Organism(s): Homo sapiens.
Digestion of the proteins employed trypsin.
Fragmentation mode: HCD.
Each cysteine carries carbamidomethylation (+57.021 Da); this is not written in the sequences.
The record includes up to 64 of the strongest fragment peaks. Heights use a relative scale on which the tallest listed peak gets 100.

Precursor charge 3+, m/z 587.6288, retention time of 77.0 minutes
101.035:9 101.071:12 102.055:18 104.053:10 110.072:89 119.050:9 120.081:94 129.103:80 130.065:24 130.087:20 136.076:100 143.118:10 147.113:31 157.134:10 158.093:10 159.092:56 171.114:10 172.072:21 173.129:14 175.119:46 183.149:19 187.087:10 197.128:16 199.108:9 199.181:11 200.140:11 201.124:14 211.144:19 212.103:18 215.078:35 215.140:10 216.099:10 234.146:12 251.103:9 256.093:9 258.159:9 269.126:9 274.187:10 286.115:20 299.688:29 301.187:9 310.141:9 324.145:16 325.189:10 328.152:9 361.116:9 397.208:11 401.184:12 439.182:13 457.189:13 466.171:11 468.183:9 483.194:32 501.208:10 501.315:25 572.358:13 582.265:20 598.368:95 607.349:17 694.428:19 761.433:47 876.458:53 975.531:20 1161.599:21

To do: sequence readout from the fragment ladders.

The 3+ precursor at m/z 587.6288 corresponds to a neutral mass of 1759.865 Da.

The y ions, taken from the C-terminus, build up from water plus a proton (19.018):
y1 175.119: +156.101 = R
y2 274.187: +99.068 = V
y4 501.315: +227.128 = a mass that would fit A + R, or L/I + N, or Q + V
y5 598.368: +97.053 = P
y6 761.433: +163.065 = Y
y7 876.458: +115.025 = D
y8 975.531: +99.073 = V
y9 1161.599: +186.068 = W
Subtracting the last y ion from MH+: 599.27 = a stretch of undetermined residues

For the b series, read from the N-terminus and start from a proton (1.007):
b1 101.035: +100.028 = G with the terminal +43.01
b2 215.078: +114.043 = N
b3 286.115: +71.037 = A
b5 501.208: +215.093 = a mass that would fit N + T, or Q + S

Given the precursor mass, the b ion at 501.208 and the y ion at 1161.599 break bonds that are 99.07 apart: V

The steps fix [Carbamyl]-GNA{215.093}VWVDYP{227.128}VR, where a mass stands for residues that they leave open.

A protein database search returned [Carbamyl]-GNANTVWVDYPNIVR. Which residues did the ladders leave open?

215.093: NT, 215.091 by calculation
227.128: NI, 227.127 by calculation
Peptide mass: 1759.864 Da (calculated).

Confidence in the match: 0.99
Identified fragments: [(136.076, "imm(Y)"), (598.368, "y5"), (159.092, "imm(W)"), (876.458, "y7"), (761.433, "y6"), (175.119, "y1"), (215.078, "b2"), (483.194, "b5-H2O"), (299.688, "y5++"), (501.315, "y4"), (1161.599, "y9"), (582.265, "b6-H2O"), (286.115, "b3"), (975.531, "y8"), (212.103, "PN internal"), (173.129, "TV-CO internal"), (201.124, "TV internal"), (401.184, "WVD internal"), (158.093, "y1-NH3"), (325.189, "PNI internal"), (501.208, "b5"), (274.187, "y2"), (216.099, "NT internal"), (101.035, "b1")]